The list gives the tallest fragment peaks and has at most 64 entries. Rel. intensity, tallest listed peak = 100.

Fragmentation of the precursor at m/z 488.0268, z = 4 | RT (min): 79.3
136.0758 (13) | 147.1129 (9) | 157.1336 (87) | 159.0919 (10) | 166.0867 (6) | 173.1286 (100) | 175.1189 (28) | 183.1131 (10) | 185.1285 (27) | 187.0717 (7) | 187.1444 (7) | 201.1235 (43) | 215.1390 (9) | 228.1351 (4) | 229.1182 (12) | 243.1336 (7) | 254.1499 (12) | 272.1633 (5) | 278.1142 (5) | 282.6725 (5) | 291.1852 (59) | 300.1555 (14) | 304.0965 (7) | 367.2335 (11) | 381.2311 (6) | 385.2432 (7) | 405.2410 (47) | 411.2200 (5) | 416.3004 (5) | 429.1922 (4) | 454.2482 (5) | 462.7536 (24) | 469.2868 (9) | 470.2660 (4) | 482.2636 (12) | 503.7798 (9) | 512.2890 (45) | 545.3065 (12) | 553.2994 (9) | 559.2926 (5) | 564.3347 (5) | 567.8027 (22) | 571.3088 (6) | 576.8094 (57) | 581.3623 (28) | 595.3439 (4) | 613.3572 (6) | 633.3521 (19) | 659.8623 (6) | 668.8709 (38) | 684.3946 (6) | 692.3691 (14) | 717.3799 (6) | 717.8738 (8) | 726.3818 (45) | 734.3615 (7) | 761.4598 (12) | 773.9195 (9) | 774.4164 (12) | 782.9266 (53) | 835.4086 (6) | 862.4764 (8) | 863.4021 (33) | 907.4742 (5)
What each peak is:
- 175.1189: y1
- 581.3623: y4
- 291.1852: y4++
- 405.2410: y6++
- 462.7536: y7++
- 512.2890: y8++
- 576.8094: y9++
- 633.3521: y10++
- 668.8709: y11++
- 726.3818: y12++
- 782.9266: y13++
- 470.2660: y16++++
- 185.1285: b2
- 272.1633: b3
- 385.2432: b4
- 613.3572: b6
- 684.3946: b7
- 564.3347: y4-NH3
- 282.6725: y4-NH3++
- 907.4742: y7-NH3
- 503.7798: y8-NH3++
- 567.8027: y9-H2O++
- 659.8623: y11-H2O++
- 717.3799: y12-H2O++
- 717.8738: y12-NH3++
- 773.9195: y13-H2O++
- 774.4164: y13-NH3++
- 254.1499: b3-H2O
- 367.2335: b4-H2O
- 595.3439: b6-H2O
- 157.1336: a2
- 173.1286: int. IS-CO
- 183.1131: int. IS-H2O
- 187.0717: int. DA
- 201.1235: int. IS
- 215.1390: int. LE-CO
- 229.1182: int. LD
- 243.1336: int. LE
- 300.1555: int. LDA
Likeliest peptide: AISILDALEVDLDHLRR (0.99)
Elemental formula: C85H145N25O27
Error: +2.0 ppm
Share of listed intensity explained: 81%
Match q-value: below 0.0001
Measured neutral mass: 1948.078 Da

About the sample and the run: Taxon: Maribacter sp. MAR_2009_72. Enzyme used for proteolysis: trypsin. Fragment spectra were generated by HCD and measured on Q Exactive HF.